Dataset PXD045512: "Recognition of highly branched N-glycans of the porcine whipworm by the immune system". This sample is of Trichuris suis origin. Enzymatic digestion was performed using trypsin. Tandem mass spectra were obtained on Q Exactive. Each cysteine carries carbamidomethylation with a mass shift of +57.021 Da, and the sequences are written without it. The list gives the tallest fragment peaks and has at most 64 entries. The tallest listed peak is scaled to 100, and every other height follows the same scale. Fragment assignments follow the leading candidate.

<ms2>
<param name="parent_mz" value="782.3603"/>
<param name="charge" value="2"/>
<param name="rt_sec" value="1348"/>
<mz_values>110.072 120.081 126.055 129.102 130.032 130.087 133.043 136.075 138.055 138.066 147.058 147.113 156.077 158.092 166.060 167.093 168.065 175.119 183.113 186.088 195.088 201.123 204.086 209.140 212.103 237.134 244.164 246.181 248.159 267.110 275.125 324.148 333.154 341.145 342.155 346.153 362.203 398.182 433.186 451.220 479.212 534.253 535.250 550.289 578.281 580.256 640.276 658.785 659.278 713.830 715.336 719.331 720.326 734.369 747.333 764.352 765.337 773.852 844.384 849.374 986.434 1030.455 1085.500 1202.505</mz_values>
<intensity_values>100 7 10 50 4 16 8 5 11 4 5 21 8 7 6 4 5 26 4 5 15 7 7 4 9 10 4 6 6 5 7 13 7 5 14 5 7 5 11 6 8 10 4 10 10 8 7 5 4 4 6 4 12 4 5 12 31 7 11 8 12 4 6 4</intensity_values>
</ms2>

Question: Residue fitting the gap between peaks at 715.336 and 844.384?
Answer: Peak-to-peak difference 129.048; matches glutamate (E), residue mass 129.043.

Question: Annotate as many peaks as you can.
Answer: {"147.11": "y1 +K", "248.16": "y2 +T", "362.20": "y3 +N", "534.25": "y5 +GD", "720.33": "y6 +W", "849.37": "y7 +E", "986.43": "y8 +H", "1085.50": "y9 +V", "713.83": "y12^2 +GFH", "195.09": "b2 +HG", "342.16": "b3 +F", "479.21": "b4 +H", "578.28": "b5 +V", "715.34": "b6 +H", "844.38": "b7 +E", "1030.46": "b8 +W", "1202.51": "b10 +GD", "658.79": "b11^2 +N", "129.10": "y1-18", "130.09": "y1-17", "324.15": "b3-18", "535.25": "b9-18^2", "167.09": "a2", "451.22": "a4", "550.29": "a5", "773.85": "p-17^2", "209.14": "int. HV-28", "237.13": "int. HV", "267.11": "int. HE", "110.07": "imm H", "120.08": "imm F"}

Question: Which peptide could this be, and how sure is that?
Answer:
1. HGFHVHEWGDNTK (prob. 99%)

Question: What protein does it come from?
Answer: Superoxide dismutase [Cu-Zn] (M513_05621, A0A085M8G9), residues 66 to 78 (other genes whose proteins hold it: 1).